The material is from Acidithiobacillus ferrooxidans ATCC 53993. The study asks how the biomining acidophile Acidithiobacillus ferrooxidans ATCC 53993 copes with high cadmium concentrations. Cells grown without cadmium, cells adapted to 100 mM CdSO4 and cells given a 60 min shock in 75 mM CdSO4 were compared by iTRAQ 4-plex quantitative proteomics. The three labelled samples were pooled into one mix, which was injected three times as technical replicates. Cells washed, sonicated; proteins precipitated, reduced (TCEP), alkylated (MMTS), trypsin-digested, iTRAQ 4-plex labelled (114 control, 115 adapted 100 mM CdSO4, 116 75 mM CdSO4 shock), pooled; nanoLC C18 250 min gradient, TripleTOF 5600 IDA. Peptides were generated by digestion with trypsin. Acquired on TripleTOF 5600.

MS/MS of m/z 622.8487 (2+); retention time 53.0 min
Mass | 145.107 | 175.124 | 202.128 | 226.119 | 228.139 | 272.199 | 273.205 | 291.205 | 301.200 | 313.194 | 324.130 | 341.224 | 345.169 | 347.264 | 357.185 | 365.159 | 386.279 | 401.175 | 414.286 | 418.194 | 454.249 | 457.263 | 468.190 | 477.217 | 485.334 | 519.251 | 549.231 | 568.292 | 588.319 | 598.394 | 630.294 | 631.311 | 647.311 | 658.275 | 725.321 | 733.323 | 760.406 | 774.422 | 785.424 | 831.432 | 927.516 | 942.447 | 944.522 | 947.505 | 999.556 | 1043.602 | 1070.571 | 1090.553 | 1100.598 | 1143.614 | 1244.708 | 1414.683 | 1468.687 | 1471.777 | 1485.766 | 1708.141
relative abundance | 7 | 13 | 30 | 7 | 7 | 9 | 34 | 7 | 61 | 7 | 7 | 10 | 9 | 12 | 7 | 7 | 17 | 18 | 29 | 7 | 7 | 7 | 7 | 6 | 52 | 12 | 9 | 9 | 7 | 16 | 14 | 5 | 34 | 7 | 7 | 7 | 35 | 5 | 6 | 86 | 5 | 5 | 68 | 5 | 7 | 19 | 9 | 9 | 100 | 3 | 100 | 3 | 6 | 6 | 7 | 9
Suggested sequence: (itraq4)-GVIAIQTNER, probability 0.99
Mods: an iTRAQ 4-plex tag on the N-terminus | Molecular formula: C50[13C]3H93N16[15N]O17 | Calculated monoisotopic mass: 1243.7006 Da | Precursor error: -14.3 ppm | Explained intensity: 55% | Bonds covered: 6 of 9 | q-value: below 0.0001 | Measured neutral mass: 1243.683 Da | Order not shown by the fragments: T7-R10
Explained peaks: b1 (202.128); a2 (273.205); b2 (301.200); y3-NH3 (401.175); b3 (414.286); y4 (519.251); b5 (598.394); y5-NH3 (630.294); y5 (647.311); y6 (760.406); y7 (831.432); y8 (944.522); y9 (1043.602); precursor (1244.708)